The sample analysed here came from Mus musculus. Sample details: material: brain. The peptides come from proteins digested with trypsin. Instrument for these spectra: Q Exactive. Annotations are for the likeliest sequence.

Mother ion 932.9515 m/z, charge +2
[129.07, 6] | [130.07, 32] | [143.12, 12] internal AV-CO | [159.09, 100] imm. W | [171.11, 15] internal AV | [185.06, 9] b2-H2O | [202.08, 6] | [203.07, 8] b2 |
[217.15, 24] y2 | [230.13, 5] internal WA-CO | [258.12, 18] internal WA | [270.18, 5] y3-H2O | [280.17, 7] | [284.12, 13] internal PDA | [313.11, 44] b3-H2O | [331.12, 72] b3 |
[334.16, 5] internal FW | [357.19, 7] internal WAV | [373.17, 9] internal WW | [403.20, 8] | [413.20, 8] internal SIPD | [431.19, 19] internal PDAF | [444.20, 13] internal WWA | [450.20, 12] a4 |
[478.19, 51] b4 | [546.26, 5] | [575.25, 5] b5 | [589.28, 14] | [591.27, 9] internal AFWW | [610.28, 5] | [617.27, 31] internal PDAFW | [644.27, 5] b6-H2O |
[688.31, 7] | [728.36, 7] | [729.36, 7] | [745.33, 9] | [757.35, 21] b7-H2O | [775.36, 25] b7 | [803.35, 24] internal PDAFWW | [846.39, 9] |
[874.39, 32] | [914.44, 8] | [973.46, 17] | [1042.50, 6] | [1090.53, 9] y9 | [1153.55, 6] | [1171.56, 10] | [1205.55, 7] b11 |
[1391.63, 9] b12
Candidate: DSQFPSIPDAFWWAVV
ID confidence: confident, 99%
PTMs: none | Calculated mass: 1863.8832 Da | Cleavages seen: 8 of 15 | From protein: Potassium voltage-gated channel subfamily A member 2 (Kcna2, P63141) | Location: 355-370